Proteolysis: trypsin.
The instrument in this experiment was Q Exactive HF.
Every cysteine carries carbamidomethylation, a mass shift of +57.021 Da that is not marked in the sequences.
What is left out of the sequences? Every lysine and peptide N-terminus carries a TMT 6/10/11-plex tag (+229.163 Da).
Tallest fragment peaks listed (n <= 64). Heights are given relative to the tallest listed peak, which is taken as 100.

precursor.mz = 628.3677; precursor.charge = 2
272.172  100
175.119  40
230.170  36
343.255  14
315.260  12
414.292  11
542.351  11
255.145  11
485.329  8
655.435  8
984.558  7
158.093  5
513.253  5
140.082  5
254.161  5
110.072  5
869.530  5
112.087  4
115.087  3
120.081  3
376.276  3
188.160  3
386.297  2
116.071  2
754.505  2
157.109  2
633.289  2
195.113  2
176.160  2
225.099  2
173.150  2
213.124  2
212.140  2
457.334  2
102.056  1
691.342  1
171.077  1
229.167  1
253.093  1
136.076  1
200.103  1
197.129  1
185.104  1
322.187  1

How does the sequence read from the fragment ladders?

The precursor ion at m/z 628.3677 carries charge 2+, so its neutral mass is 1254.721 Da.

b ions: N-terminus first, starting mass one proton (1.007):
b1 343.255: +342.248 = L/I with the terminal +229.16
b2 414.292: +71.037 = A
b3 485.329: +71.037 = A
b4 542.351: +57.022 = G
b5 655.435: +113.084 = L/I
b6 754.505: +99.070 = V
b7 869.530: +115.025 = D
b8 984.558: +115.028 = D
Between the last b ion and the whole peptide (MH+ - H2O): 253.16 = perhaps P + R (order unknown)

So far the sequence reads LAAGLVDD[253.16], with masses in place of the unread parts. Mass does not tell L from I, so L stands for either.

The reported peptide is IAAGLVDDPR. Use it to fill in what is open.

253.16 Da is PR, whose residues add up to 253.154.
Its calculated mass is 1254.713 Da, and the precursor gives 1254.721.

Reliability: high
Fragment assignments:
272.17,y2
175.12,y1
230.17,cleaved tag
343.26,b1
315.26,a1
414.29,b2
542.35,b4
255.15,y2-NH3
485.33,b3
655.44,b5
984.56,b8
158.09,y1-NH3
254.16,y2-H2O
869.53,b7
112.09,immonium R-NH3
386.30,a2
754.51,b6
157.11,y1-H2O
457.33,a3
200.10,internal-AAG